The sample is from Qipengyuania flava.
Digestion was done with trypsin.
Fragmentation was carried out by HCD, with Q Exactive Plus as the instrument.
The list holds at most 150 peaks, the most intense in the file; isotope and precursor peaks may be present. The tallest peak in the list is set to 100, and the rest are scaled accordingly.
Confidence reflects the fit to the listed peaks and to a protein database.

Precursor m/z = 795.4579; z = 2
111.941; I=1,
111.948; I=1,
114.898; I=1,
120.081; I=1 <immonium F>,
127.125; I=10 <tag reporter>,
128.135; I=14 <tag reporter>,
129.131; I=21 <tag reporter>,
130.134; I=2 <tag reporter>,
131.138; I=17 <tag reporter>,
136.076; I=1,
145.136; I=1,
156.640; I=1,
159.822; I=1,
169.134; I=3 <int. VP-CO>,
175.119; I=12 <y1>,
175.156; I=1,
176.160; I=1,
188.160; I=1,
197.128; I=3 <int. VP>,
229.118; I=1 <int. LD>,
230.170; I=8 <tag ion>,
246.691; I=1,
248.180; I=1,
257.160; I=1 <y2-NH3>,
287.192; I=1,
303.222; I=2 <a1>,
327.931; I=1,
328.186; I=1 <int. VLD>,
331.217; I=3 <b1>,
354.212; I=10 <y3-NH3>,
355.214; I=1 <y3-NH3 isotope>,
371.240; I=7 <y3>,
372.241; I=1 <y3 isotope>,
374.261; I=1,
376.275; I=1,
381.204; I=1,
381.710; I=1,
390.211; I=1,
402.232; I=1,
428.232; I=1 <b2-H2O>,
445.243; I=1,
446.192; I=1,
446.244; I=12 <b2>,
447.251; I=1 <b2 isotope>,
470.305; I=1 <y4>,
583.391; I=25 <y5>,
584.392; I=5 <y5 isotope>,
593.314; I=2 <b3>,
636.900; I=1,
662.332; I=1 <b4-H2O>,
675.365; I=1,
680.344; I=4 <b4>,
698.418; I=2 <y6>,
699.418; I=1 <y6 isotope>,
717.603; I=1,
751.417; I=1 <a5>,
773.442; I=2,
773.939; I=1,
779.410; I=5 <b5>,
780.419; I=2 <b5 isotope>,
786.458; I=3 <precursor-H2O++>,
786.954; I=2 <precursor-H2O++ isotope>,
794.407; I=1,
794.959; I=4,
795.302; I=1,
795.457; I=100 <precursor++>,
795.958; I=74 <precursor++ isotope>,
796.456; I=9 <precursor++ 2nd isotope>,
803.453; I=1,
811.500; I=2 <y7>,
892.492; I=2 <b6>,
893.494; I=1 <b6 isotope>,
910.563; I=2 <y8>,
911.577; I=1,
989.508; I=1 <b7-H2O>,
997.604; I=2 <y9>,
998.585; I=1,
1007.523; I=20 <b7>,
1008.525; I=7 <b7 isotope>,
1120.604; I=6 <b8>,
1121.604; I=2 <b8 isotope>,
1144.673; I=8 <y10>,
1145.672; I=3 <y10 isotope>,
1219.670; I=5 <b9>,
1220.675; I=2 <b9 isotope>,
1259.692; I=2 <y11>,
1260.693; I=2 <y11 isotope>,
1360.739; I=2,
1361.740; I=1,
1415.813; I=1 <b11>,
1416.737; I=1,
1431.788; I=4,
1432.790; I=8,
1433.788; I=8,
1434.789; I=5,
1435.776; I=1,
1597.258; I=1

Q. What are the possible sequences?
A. [TMT6plex]-TDFSVLDLVPVR
Match confidence: 0.99

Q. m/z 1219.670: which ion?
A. The peak at m/z 1219.670 comes from b9, that is, the first 9 residues (TDFSVLDLV), charge 1+.

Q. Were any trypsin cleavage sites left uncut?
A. There are none.

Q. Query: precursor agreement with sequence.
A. Theory gives m/z 795.4587; the error is then -0.9 ppm.

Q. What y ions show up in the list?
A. y1, y3, y4, y5, y6, y7, y8, y9, y10 and y11.